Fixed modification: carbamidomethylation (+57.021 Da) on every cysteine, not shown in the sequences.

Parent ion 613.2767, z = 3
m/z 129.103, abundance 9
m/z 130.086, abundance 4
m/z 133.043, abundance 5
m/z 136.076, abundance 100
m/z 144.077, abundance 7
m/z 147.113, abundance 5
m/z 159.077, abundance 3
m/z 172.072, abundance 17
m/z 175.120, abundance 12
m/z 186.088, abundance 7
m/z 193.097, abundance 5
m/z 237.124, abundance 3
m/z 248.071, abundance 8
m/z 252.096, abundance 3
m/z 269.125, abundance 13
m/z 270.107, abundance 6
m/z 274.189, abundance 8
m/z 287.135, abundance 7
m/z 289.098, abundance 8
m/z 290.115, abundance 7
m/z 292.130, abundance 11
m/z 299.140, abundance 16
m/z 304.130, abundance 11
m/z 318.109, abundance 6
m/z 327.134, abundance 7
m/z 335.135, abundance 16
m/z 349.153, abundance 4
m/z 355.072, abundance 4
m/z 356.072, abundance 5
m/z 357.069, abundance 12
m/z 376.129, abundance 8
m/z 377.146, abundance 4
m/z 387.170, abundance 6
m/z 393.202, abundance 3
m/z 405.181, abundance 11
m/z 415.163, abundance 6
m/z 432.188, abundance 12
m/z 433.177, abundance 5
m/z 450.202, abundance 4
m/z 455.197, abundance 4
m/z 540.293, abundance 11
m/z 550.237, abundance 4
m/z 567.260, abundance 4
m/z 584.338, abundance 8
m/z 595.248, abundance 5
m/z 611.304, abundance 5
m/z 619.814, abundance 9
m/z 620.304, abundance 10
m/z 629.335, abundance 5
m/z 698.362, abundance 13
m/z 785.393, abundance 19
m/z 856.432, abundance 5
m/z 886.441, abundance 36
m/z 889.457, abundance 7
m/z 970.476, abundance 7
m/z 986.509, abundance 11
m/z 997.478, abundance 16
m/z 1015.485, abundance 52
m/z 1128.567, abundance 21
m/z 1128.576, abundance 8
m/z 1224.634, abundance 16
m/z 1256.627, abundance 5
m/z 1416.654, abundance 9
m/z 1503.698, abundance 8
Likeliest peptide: NGYSCQIETSGTHEVR
Posterior probability: 99%
Modifications: only the fixed ones; Monoisotopic mass: 1836.8061 Da; Error: +1.2 ppm; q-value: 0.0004; Observed mass: 1836.808 Da; Residues the ladder does not order: N1-G2, G11-T12, H13-E14
Annotation:
m/z 129.103, abundance 9, annotation ?
m/z 130.086, abundance 4, annotation ?
m/z 133.043, abundance 5, annotation immonium C(cam)
m/z 136.076, abundance 100, annotation immonium Y
m/z 144.077, abundance 7, annotation a2
m/z 147.113, abundance 5, annotation ?
m/z 159.077, abundance 3, annotation internal-GT
m/z 172.072, abundance 17, annotation b2
m/z 175.120, abundance 12, annotation y1
m/z 186.088, abundance 7, annotation ?
m/z 193.097, abundance 5, annotation ?
m/z 237.124, abundance 3, annotation ?
m/z 248.071, abundance 8, annotation internal-SC
m/z 252.096, abundance 3, annotation ?
m/z 269.125, abundance 13, annotation ?
m/z 270.107, abundance 6, annotation ?
m/z 274.189, abundance 8, annotation y2
m/z 287.135, abundance 7, annotation ?
m/z 289.098, abundance 8, annotation internal-CQ
m/z 290.115, abundance 7, annotation ?
m/z 292.130, abundance 11, annotation ?
m/z 299.140, abundance 16, annotation ?
m/z 304.130, abundance 11, annotation ?
m/z 318.109, abundance 6, annotation b3-NH3
m/z 327.134, abundance 7, annotation ?
m/z 335.135, abundance 16, annotation b3
m/z 349.153, abundance 4, annotation ?
m/z 355.072, abundance 4, annotation ?
m/z 356.072, abundance 5, annotation ?
m/z 357.069, abundance 12, annotation ?
m/z 376.129, abundance 8, annotation internal-SCQ
m/z 377.146, abundance 4, annotation ?
m/z 387.170, abundance 6, annotation ?
m/z 393.202, abundance 3, annotation y7^2+
m/z 405.181, abundance 11, annotation ?
m/z 415.163, abundance 6, annotation ?
m/z 432.188, abundance 12, annotation ?
m/z 433.177, abundance 5, annotation ?
m/z 450.202, abundance 4, annotation ?
m/z 455.197, abundance 4, annotation ?
m/z 540.293, abundance 11, annotation y4
m/z 550.237, abundance 4, annotation ?
m/z 567.260, abundance 4, annotation ?
m/z 584.338, abundance 8, annotation ?
m/z 595.248, abundance 5, annotation ?
m/z 611.304, abundance 5, annotation ?
m/z 619.814, abundance 9, annotation y11-H2O^2+
m/z 620.304, abundance 10, annotation y11-NH3^2+
m/z 629.335, abundance 5, annotation ?
m/z 698.362, abundance 13, annotation y6
m/z 785.393, abundance 19, annotation y7
m/z 856.432, abundance 5, annotation ?
m/z 886.441, abundance 36, annotation y8
m/z 889.457, abundance 7, annotation ?
m/z 970.476, abundance 7, annotation ?
m/z 986.509, abundance 11, annotation ?
m/z 997.478, abundance 16, annotation y9-H2O
m/z 1015.485, abundance 52, annotation y9
m/z 1128.567, abundance 21, annotation y10
m/z 1128.576, abundance 8, annotation ?
m/z 1224.634, abundance 16, annotation ?
m/z 1256.627, abundance 5, annotation y11
m/z 1416.654, abundance 9, annotation y12
m/z 1503.698, abundance 8, annotation y13

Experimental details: Species sampled: Enterobacter cloacae. Experimental condition: strain: ATCC 23355; material: cell lysate; extract: streptavidin enrichment of click-labelled proteins. The protein sample was treated with trypsin for digestion. Recorded on Q Exactive Plus. The software merged each recognised isotope cluster into one peak at charge 1.